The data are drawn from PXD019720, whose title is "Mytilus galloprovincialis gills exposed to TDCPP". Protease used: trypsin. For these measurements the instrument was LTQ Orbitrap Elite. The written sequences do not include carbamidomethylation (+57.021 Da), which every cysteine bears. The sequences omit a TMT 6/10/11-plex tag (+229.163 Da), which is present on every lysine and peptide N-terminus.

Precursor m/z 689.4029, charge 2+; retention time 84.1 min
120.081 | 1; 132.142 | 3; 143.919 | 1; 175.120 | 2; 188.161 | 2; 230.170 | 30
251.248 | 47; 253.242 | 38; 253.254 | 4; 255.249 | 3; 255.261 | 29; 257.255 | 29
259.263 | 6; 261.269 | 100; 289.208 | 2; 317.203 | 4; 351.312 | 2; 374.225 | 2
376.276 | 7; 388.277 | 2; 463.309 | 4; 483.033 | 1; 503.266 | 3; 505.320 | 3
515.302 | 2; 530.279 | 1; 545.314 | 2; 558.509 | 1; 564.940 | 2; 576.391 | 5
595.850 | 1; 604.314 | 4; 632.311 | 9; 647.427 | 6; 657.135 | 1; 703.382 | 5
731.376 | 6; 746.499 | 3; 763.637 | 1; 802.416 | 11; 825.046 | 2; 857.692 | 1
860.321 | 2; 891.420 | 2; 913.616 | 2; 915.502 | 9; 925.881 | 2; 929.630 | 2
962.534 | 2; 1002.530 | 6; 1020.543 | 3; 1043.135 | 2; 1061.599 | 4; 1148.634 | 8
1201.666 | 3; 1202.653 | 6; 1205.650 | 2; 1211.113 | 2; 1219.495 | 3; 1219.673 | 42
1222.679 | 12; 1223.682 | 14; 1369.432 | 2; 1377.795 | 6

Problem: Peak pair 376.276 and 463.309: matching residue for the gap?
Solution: The gap equals 87.033 and corresponds to serine (S), which has a residue mass of 87.032.

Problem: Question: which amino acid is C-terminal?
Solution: K, lysine.

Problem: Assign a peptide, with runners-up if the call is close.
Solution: SGEEVALSK
Estimated probability: 99%

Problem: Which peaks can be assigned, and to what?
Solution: 230.17 = cleaved tag; 289.21 = a1; 317.20 = b1; 374.23 = b2; 376.28 = y1; 463.31 = y2; 503.27 = b3; 576.39 = y3; 604.31 = a4; 632.31 = b4; 647.43 = y4; 703.38 = a5; 731.38 = b5; 746.50 = y5; 802.42 = b6; 915.50 = b7; 1002.53 = b8; 1061.60 = y8; 1377.80 = precursor

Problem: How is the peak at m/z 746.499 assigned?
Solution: The m/z 746.499 peak is y5, meaning the last 5 residues (VALSK), charge 1+.

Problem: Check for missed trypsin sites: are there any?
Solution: No missed sites.